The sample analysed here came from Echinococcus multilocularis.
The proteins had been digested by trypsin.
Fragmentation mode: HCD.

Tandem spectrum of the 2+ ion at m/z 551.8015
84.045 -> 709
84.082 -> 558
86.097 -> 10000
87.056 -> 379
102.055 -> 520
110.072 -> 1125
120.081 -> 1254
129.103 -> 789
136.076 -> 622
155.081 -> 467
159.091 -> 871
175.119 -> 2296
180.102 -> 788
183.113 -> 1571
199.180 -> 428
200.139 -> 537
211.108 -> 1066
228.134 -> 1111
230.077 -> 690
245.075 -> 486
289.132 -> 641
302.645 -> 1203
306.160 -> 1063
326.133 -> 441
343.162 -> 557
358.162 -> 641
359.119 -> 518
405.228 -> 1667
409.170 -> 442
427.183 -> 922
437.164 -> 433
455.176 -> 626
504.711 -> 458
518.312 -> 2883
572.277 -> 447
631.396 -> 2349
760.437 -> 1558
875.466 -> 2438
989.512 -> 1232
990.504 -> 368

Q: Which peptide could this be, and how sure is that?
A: LNDELLVMR (secure)

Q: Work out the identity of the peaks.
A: y1 = 175.119, y2 = 306.160, y3 = 405.228, y4 = 518.312, y5 = 631.396, y6 = 760.437, y7 = 875.466, y8 = 989.512, b2 = 228.134, b3 = 343.162, y2-NH3 = 289.132, b2-NH3 = 211.108, b3-NH3 = 326.133, b4-NH3 = 455.176, a2 = 200.139, int. ND = 230.077, int. DE = 245.075, int. DEL = 358.162, int. NDE = 359.119, imm(E-H2O) = 84.045, imm(L/I) = 86.097, imm(N) = 87.056, imm(E) = 102.055

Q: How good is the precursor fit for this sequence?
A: Compared with the calculated m/z (551.7999), the error amounts to +2.9 ppm.

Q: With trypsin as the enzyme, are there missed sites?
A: No missed sites.

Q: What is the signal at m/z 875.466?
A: Peak at m/z 875.466, assigned y7: the last 7 residues (DELLVMR), charge 1+.

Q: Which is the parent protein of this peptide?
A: Lamin (EmuJ_000973400, A0A068YFE8), residues 338 to 346.